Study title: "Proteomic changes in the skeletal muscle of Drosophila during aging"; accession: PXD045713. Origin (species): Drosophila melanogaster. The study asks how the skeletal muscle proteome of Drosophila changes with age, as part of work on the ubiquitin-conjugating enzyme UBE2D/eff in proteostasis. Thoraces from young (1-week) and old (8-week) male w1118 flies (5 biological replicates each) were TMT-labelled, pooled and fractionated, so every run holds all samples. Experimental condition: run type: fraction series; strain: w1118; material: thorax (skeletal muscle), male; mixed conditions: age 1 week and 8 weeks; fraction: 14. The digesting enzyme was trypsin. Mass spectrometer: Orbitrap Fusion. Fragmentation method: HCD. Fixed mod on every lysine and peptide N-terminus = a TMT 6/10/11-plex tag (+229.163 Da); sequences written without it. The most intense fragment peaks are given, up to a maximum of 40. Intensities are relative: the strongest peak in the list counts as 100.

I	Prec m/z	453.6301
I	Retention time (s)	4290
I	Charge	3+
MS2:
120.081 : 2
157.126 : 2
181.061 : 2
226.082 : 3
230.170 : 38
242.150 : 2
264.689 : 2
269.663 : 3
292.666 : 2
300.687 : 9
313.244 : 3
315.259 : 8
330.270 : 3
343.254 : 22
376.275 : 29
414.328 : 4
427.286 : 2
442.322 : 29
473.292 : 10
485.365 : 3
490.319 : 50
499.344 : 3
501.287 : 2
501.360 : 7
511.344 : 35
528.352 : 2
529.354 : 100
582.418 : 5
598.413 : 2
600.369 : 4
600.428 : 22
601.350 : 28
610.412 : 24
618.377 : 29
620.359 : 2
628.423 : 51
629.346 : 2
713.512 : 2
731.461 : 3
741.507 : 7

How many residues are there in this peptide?
8 residues long.

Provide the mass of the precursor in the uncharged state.
1357.868 Da, calculated as (m/z − 1.00728) × 3.

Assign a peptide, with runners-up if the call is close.
* LVSVIQNK (secure)

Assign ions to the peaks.
230.170 whole tag | 242.150 int(IQ) | 315.259 a1 | 343.254 b1 | 376.275 y1 | 414.328 a2 | 442.322 b2 | 473.292 y2-17 | 490.319 y2 | 501.360 a3 | 511.344 b3-18 | 529.354 b3 | 600.369 y3-18 | 600.428 a4 | 601.350 y3-17 | 610.412 b4-18 | 618.377 y3 | 628.423 b4 | 713.512 a5 | 731.461 y4 | 741.507 b5

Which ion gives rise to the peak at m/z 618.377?
That peak, m/z 618.377, is y3: the last 3 residues (QNK), charge 1+.

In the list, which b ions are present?
b1, b2, b3, b4 and b5.